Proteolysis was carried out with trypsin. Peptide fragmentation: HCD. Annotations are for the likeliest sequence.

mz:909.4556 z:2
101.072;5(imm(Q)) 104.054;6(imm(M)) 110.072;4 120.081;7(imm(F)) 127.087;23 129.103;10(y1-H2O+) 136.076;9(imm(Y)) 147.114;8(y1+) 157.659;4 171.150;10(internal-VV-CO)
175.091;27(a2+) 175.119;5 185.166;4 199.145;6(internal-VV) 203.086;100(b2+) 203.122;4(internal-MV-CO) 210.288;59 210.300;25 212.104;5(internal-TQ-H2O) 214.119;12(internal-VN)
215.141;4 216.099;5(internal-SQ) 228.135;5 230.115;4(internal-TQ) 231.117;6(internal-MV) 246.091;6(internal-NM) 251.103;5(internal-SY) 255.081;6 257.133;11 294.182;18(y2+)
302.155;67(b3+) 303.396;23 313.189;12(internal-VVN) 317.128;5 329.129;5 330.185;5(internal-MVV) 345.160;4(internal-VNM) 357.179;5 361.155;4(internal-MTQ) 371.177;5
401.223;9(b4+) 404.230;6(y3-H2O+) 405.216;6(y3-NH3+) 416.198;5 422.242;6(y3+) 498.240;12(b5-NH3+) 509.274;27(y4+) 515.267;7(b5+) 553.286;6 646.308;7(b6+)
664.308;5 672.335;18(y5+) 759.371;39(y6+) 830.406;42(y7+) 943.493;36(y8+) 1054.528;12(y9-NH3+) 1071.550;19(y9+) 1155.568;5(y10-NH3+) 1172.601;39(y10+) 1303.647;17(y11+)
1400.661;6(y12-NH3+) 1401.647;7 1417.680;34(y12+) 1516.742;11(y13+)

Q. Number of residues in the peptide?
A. Number of residues: 16.

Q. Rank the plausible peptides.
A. AMVVNMTQLASYSQFK
Probability correct: 99%

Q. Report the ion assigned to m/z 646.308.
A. The ion b6+ accounts for m/z 646.308: the first 6 residues (AMVVNM), charge 1+.

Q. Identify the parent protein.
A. Mitochondrial 2-oxoglutarate/malate carrier protein (Dmel\CG1907, Q9VAJ9), residues 187 to 202.

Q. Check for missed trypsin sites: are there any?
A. Zero missed sites.

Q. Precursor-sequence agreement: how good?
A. +6.3 ppm, based on a calculated m/z of 909.4499.